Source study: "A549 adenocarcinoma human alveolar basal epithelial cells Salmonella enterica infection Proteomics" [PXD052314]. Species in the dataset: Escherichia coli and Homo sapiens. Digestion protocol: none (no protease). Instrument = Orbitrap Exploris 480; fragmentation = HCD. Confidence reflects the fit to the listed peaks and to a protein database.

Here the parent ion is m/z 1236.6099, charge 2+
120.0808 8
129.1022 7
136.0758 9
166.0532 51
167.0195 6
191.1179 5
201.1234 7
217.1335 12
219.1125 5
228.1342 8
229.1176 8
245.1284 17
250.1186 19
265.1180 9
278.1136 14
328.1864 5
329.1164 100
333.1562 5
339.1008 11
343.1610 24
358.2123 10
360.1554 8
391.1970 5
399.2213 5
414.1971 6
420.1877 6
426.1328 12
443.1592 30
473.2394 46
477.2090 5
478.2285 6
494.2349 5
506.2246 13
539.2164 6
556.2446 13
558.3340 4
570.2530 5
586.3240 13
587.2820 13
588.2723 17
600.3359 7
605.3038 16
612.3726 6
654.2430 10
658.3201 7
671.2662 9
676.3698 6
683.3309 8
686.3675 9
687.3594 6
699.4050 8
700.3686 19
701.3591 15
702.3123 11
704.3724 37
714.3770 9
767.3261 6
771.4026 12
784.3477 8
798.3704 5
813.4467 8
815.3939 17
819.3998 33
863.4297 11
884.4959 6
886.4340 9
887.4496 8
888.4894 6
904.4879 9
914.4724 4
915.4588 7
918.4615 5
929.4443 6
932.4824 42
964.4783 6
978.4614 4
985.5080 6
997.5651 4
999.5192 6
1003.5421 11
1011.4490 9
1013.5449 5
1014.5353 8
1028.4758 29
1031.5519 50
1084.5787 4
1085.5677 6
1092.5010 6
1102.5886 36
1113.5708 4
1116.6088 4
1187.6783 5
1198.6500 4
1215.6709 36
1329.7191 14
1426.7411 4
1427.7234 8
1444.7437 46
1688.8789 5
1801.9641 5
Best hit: AFNSGKVDIVAINDPFIDLNYM[Oxidation]
Est. probability: 0.99
Mods: oxidation on M22
Precursor error: +0.4 ppm
Intensity explained: 78%
Bonds covered: 20 of 21
From protein: Glyceraldehyde-3-phosphate dehydrogenase (GAPDH, P04406)
Species: Homo sapiens
Measured neutral mass: 2471.205 Da
Residues the ladder does not order: A1-F2
Peak assignments: 329.1164 [y(2)] | 166.0532 [y(1)] | 1031.5519 [b(10)] | 473.2394 [internal DPFI] | 1444.7437 [b(14)] | 932.4824 [b(9)] | 704.3724 [b(7)] | 1102.5886 [b(11)] | 1215.6709 [b(12)] | 819.3998 [b(8)] | 443.1592 [y(3)] | 1028.4758 [y(8)] | 343.1610 [internal IND] | 250.1186 [internal NY-CO] | 700.3686 [internal PFIDLN] | 245.1284 [internal PF] | 588.2723 [b(6)-NH3] | 605.3038 [b(6)] | 1329.7191 [b(13)] | 278.1136 [internal NY] | 556.2446 [y(4)] | 506.2246 [internal DLNY] | 586.3240 [internal PFIDL] | 217.1335 [internal PF-CO] | 771.4026 [b(15)²⁺] | 426.1328 [y(3)-NH3] | 654.2430 [y(5)-NH3] | 358.2123 [internal PFI] | 671.2662 [y(5)] | 904.4879 [a(9)] | 686.3675 [b(7)-H2O] | 265.1180 [y(2)-CH4SO] | 136.0758 [Y immonium] | 1011.4490 [y(8)-NH3] | 360.1554 [internal DPF] | 120.0808 [F immonium] | 228.1342 [internal IN] | 784.3477 [y(6)] | 229.1176 [internal DI] | 1427.7234 [b(14)-NH3] | 915.4588 [b(9)-NH3] | 201.1234 [internal DI-CO] | 414.1971 [internal AIND] | 539.2164 [y(4)-NH3] | 420.1877 [b(4)] | 1085.5677 [b(11)-NH3] | 767.3261 [y(6)-NH3] | 964.4783 [y(8)-CH4SO] | 191.1179 [a(2)] | 477.2090 [b(5)] | 328.1864 [internal VDI] | 1013.5449 [b(10)-H2O] | 219.1125 [b(2)] | 333.1562 [b(3)] | 399.2213 [internal DIVA] | 1187.6783 [a(12)] | 391.1970 [internal LNY] | 1426.7411 [b(14)-H2O] | 914.4724 [b(9)-H2O] | 1198.6500 [b(12)-NH3] | 1084.5787 [b(11)-H2O]